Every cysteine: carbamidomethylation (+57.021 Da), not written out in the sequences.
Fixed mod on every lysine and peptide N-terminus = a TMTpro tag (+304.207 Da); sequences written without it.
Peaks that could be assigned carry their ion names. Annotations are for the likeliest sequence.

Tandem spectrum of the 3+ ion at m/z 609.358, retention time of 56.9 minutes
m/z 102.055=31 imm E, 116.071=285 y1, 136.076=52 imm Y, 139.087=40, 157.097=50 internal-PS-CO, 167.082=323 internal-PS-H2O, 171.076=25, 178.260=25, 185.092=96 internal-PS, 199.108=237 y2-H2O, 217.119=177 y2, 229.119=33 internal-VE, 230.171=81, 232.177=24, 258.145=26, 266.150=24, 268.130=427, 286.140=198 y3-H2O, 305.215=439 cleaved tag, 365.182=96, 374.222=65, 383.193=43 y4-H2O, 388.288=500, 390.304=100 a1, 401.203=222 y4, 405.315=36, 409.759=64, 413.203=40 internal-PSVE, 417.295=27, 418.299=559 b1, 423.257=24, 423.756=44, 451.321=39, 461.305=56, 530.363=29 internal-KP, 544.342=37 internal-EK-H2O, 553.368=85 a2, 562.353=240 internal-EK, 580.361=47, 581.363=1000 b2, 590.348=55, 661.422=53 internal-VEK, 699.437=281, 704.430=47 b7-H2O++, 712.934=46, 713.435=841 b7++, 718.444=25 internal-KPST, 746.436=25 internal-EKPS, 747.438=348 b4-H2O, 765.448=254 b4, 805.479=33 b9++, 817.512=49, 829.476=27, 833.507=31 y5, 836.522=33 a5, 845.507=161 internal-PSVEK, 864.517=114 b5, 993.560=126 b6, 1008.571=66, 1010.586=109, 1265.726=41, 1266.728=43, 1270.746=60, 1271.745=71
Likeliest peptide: LYPSVEKPSTP
Est. probability: 99%
PTMs: only the fixed ones | Molecular formula: C72[13C]14H138N14[15N]4O24 | Calculated monoisotopic mass: 1825.0482 Da | Bonds covered: 8 of 10 | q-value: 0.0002 | Source protein: Mitochondrial fission process protein 1 (Mtfp1, Q9CRB8) | Location: 156-166 | Protein's organism: Mus musculus | Observed mass: 1825.052 Da

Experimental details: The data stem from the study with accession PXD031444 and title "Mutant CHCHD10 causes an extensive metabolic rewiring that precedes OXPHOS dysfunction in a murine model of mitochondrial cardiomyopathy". The analysed material came from Mus musculus. Experimental condition: material: heart. For digestion, trypsin was used. Instrument: Orbitrap Fusion Lumos; fragmentation: HCD.